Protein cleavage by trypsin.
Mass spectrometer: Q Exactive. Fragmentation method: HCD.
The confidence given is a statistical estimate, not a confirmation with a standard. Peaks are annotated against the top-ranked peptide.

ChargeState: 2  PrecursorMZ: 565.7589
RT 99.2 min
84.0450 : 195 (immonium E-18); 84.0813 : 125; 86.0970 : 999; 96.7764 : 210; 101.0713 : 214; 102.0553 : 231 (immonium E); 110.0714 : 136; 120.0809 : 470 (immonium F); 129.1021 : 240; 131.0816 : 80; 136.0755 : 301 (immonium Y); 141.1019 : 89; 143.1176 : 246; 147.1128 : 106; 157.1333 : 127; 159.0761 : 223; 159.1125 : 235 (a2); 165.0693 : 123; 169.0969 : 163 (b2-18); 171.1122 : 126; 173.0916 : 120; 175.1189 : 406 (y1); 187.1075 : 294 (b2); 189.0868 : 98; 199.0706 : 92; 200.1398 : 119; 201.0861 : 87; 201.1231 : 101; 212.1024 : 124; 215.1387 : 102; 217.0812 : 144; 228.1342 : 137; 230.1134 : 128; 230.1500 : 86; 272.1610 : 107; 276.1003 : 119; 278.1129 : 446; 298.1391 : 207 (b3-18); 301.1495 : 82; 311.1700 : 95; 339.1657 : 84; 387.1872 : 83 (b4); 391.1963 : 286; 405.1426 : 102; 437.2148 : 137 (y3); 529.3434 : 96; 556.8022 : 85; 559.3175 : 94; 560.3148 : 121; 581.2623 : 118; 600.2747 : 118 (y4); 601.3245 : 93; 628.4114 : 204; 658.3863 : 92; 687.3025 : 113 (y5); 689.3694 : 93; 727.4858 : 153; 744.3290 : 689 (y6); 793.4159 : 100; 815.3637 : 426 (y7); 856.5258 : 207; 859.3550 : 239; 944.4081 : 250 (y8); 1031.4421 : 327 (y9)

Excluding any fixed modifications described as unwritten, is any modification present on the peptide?
None.

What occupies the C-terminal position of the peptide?
R (arginine).

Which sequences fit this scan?
VSEAGSYFDR, probability 99%

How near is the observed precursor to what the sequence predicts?
Using the theoretical m/z of 565.7593, one obtains an error of -0.7 ppm.

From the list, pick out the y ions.
y1, y3, y4, y5, y6, y7, y8 and y9.

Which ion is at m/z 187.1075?
m/z 187.1075 is b2: the first 2 residues (VS), charge 1+.